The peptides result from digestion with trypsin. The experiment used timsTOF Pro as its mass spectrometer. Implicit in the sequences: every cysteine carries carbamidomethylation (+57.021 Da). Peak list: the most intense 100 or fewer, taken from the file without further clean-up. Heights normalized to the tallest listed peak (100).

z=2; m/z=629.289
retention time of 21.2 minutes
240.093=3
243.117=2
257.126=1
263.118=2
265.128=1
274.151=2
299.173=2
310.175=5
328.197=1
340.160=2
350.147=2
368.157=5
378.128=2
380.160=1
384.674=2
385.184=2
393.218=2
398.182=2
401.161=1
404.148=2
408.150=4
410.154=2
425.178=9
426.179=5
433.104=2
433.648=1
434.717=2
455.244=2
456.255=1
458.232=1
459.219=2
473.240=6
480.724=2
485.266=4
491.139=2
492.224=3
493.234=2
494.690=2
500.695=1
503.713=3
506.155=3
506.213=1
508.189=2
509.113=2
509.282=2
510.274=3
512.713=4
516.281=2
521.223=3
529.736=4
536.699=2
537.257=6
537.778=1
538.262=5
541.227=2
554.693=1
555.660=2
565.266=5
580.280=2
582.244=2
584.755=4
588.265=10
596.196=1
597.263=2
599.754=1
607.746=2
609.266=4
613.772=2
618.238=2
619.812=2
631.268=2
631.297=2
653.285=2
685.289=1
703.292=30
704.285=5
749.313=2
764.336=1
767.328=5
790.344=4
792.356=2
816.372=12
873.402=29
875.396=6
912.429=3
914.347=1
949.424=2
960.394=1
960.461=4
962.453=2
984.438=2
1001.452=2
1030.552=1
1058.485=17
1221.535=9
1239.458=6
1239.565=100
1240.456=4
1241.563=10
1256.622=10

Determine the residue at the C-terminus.
K = lysine.

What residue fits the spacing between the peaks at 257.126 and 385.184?
Gap: 128.058 | Match: glutamine (Q) | Residue mass: 128.059

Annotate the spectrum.
703.292: y5 | 873.402: y7 | 1058.485: y9 | 816.372: y6 | 588.265: y4 | 425.178: b5-17 | 473.240: y3 | 767.328: b8-18 | 565.266: y10(2+) | 368.157: b4-17 | 426.179: b5-17+i | 310.175: y2 | 529.736: y9(2+) | 240.093: b3-17 | 492.224: y8-18(2+) | 521.223: y9-17(2+) | 653.285: b7-17 | 984.438: y8-17 | 1001.452: y8 | 299.173: int QGI | 385.184: b4 | 257.126: b3 | 685.289: y5-18

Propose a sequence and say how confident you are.
QAGQGIDDYYK
P(correct): 0.99